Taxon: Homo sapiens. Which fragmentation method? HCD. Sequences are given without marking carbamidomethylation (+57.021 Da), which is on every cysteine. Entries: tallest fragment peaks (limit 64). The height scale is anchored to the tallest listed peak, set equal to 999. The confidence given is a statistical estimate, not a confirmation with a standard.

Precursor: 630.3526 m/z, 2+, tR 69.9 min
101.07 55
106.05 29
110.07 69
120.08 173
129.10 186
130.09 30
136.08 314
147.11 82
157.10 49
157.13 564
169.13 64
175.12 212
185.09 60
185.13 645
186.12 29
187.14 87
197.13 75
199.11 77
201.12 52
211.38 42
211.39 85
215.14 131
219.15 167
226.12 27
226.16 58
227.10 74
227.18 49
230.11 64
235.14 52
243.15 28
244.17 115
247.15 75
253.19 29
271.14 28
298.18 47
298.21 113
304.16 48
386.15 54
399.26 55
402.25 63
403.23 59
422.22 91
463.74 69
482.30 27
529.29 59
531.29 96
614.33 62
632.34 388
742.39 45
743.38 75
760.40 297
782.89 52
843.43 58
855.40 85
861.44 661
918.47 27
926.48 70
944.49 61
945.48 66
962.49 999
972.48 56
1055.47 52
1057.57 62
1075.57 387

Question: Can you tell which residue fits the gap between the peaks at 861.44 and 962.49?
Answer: The spacing comes out at 101.05. That corresponds to threonine (T), residue mass 101.05.

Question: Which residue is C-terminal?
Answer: R = arginine.

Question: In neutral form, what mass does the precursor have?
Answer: A neutral mass of 1258.691 Da follows from (m/z − 1.00728) × 2.

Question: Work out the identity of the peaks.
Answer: y1 (175.12); y2 (304.16); y3 (403.23); y4 (531.29); y5 (632.34); y6 (760.40); y7 (861.44); y8 (962.49); y9 (1075.57); b2 (185.13); b3 (298.21); b4 (399.26); y5-H2O (614.33); y6-H2O (742.39); y6-NH3 (743.38); y7-H2O (843.43); y7-H2O++ (422.22); y8-H2O (944.49); y9-H2O (1057.57); y9-H2O++ (529.29); b5-H2O (482.30); a2 (157.13); LT-CO internal (187.14); LT-H2O internal (197.13); LT internal (215.14); LL internal (227.18); TQ internal (230.11); immonium Q (101.07)

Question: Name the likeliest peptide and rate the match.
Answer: ALLTTQTQVQ[+0.9840]R, 95%

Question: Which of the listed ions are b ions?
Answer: b2, b3 and b4.

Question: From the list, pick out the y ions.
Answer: y1, y2, y3, y4, y5, y6, y7, y8 and y9.

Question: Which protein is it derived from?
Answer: Cysteine-rich secretory protein 3 (CRISP3, P54108), residues 30 to 40.